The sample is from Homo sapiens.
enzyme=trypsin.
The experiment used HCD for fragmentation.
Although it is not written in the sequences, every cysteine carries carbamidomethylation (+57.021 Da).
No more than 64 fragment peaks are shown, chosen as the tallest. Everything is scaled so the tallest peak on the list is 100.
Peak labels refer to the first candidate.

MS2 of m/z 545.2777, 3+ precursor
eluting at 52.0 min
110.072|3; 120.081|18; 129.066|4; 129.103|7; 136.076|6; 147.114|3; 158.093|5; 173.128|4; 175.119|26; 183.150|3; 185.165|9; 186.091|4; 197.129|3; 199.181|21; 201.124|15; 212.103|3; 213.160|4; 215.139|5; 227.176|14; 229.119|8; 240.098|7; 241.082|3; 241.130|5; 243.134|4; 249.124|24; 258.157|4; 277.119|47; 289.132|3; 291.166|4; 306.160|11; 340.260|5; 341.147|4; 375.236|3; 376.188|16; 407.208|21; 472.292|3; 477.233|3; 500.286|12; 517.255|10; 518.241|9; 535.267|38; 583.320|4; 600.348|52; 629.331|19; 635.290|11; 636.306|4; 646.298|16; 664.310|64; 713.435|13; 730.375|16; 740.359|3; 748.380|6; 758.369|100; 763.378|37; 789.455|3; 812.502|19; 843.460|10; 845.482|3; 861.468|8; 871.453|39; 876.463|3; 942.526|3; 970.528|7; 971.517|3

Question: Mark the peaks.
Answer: 158.093 -> y1-NH3, 175.119 -> y1, 185.165 -> internal IV-CO, 201.124 -> internal VE-CO, 213.160 -> internal IV, 215.139 -> internal LE-CO, 229.119 -> internal VE, 241.130 -> b2-NH3, 243.134 -> internal LE, 258.157 -> b2, 289.132 -> y2-NH3, 306.160 -> y2, 407.208 -> y3, 472.292 -> a4, 500.286 -> b4, 517.255 -> y4-H2O, 518.241 -> y4-NH3, 535.267 -> y4, 629.331 -> b5, 646.298 -> y5-H2O, 664.310 -> y5, 730.375 -> a6, 740.359 -> b6-H2O, 758.369 -> b6, 763.378 -> y6, 843.460 -> a7, 871.453 -> b7, 876.463 -> y7, 942.526 -> a8, 970.528 -> b8

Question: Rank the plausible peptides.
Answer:
- TRLEEEIVEQTMR (confidence 99%)

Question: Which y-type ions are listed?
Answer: y1, y2, y3, y4, y5, y6 and y7.

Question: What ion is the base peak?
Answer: Ion b6 is the peak at m/z 758.369: the first 6 residues (TRLEEE), charge 1+.